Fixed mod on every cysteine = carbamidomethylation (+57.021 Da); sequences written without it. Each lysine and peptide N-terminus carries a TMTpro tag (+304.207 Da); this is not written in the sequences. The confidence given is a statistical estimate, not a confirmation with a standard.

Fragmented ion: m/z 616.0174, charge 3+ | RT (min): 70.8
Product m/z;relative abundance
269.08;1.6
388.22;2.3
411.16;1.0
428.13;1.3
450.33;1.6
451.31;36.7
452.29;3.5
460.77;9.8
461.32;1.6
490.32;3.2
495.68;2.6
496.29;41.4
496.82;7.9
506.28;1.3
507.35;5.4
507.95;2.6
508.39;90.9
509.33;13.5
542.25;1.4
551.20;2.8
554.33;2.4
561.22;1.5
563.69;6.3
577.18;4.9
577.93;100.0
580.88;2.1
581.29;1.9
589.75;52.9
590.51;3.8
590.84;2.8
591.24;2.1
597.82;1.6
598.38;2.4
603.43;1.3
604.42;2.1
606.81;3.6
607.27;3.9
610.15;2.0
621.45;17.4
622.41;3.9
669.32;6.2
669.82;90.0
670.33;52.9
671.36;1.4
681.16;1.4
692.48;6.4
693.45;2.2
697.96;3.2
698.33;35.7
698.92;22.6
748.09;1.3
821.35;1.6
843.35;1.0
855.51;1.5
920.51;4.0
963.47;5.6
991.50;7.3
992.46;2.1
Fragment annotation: 451.31: y1 +K, 508.39: y2 +G, 621.45: y3 +I, 692.48: y4 +A, 855.51: y5 +Y, 920.51: b5, 460.77: b5^2, 991.50: b6 +A, 496.29: b6^2, 669.82: b9^2 +YAI, 698.33: b10^2 +G, 490.32: y2-H2O, 452.29: y1 M+1, 509.33: y2 M+1, 622.41: y3 M+1, 992.46: b6 M+1
Rank 1: CEVQVAYAIGK
Assignment confidence: 99%
Modified residues: only the fixed ones
Chemical formula: C70[13C]14H138N16[15N]4O23S
Precursor mass error: -0.6 ppm
Cleavages seen: 6 of 10
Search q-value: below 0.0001
Taxon: Streptomyces formicae
Measured neutral mass: 1845.030 Da
Order taken from the database: C1-V5

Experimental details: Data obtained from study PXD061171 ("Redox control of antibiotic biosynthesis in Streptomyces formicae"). The material is from Streptomyces formicae. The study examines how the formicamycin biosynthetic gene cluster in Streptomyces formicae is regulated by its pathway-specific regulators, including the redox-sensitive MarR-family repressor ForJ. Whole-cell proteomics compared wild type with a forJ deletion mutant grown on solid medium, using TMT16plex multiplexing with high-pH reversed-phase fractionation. Experimental condition: material: whole-cell biomass; medium: SFM agar; time: 5 days growth. The digestion used trypsin. MS/MS on Orbitrap Eclipse, fragmentation by CID. Fragments were measured at unit resolution, so match them within 0.5 m/z.